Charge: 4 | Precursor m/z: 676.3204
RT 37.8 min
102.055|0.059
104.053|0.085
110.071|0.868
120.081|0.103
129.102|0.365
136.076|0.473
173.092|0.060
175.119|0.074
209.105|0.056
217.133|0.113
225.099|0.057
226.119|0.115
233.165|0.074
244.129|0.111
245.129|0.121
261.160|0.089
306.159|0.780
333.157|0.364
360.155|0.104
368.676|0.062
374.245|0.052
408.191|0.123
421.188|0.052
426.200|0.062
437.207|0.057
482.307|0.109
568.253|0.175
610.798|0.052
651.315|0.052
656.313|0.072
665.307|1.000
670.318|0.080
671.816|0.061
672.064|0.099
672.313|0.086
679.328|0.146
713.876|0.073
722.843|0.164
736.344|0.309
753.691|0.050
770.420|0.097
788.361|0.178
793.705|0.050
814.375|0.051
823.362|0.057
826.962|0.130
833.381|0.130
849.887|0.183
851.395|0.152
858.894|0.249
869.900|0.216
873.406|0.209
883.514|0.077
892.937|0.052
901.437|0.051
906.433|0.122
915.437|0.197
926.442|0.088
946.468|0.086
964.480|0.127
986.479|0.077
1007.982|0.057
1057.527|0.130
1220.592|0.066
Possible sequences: {"EADKPFYLYMSHYAIHAPFDMR": 0.99}
Species: Akkermansia muciniphila; Observed mass: 2701.252 Da
What each peak is:
102.055|0.059 a1
104.053|0.085 imm M
110.071|0.868 imm H
120.081|0.103 imm F
129.102|0.365 ?
136.076|0.473 imm Y
173.092|0.060 a2
175.119|0.074 y1
209.105|0.056 internal HA
217.133|0.113 internal PF-CO
225.099|0.057 internal SH
226.119|0.115 ?
233.165|0.074 ?
244.129|0.111 internal DK
245.129|0.121 internal PF
261.160|0.089 ?
306.159|0.780 y2
333.157|0.364 y5++
360.155|0.104 internal PFD
368.676|0.062 y6++
374.245|0.052 ?
408.191|0.123 internal PFY
421.188|0.052 y3
426.200|0.062 b7++
437.207|0.057 y7++
482.307|0.109 ?
568.253|0.175 y4
610.798|0.052 y10++
651.315|0.052 ?
656.313|0.072 b16+++
665.307|1.000 y5
670.318|0.080 b6-H2O
671.816|0.061 prec-H2O++++
672.064|0.099 prec-NH3++++
672.313|0.086 y16+++
679.328|0.146 y11++
713.876|0.073 ?
722.843|0.164 y12++
736.344|0.309 y6
753.691|0.050 y18+++
770.420|0.097 ?
788.361|0.178 y13++
793.705|0.050 ?
814.375|0.051 b13-H2O++
823.362|0.057 b13++
826.962|0.130 ?
833.381|0.130 b7-H2O
849.887|0.183 b14-H2O++
851.395|0.152 b7
858.894|0.249 b14++
869.900|0.216 y14++
873.406|0.209 y7
883.514|0.077 ?
892.937|0.052 ?
901.437|0.051 ?
906.433|0.122 b15-H2O++
915.437|0.197 b15++
926.442|0.088 y15++
946.468|0.086 b8-H2O
964.480|0.127 b8
986.479|0.077 y8
1007.982|0.057 y16++
1057.527|0.130 y9
1220.592|0.066 y10

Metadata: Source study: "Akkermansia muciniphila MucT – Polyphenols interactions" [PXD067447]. The sample comes from Akkermansia muciniphila ATCC BAA-835. Protease for the digest: trypsin. The fragmentation method was HCD, and the measurements were made on Orbitrap Exploris 480.